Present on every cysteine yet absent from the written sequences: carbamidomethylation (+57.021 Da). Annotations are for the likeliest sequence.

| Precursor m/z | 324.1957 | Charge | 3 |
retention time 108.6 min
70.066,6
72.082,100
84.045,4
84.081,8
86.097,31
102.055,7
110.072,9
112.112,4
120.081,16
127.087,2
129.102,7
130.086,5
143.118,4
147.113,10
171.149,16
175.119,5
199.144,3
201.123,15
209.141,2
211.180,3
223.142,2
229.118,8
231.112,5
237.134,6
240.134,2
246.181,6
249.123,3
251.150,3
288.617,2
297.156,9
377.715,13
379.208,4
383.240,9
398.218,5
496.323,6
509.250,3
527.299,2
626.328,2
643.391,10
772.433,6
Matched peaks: 72.082: V immonium | 86.097: L/I immonium | 171.149: a2 | 120.081: F immonium | 201.123: internal VE-CO | 377.715: y6-H2O++ | 643.391: y5 | 147.113: y1 | 110.072: H immonium | 383.240: y3 | 84.081: K-NH3 immonium | 229.118: internal VE | 129.102: y1-H2O | 102.055: E immonium | 496.323: y4 | 237.134: internal HV | 246.181: y2 | 772.433: y6 | 398.218: internal FLH | 130.086: y1-NH3 | 84.045: E-H2O immonium | 199.144: b2 | 251.150: internal LH | 209.141: internal HV-CO
Matches: {"VVEFLHVK": "firm, 99%"}
Formula: C47H75N11O11
Calculated monoisotopic mass: 969.5648 Da
Explained intensity: 84%
Bond coverage: 6 of 7
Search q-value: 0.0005
Precursor neutral mass: 969.565 Da

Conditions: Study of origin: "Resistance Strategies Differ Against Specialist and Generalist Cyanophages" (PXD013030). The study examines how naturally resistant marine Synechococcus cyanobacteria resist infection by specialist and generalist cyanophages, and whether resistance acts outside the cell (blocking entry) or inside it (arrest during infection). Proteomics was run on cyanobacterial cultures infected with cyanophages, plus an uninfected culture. Sample conditions: organism: Synechococcus; treatment: cyanophage infection. Protease for the digest: trypsin. Spectra were recorded on Q Exactive using HCD fragmentation.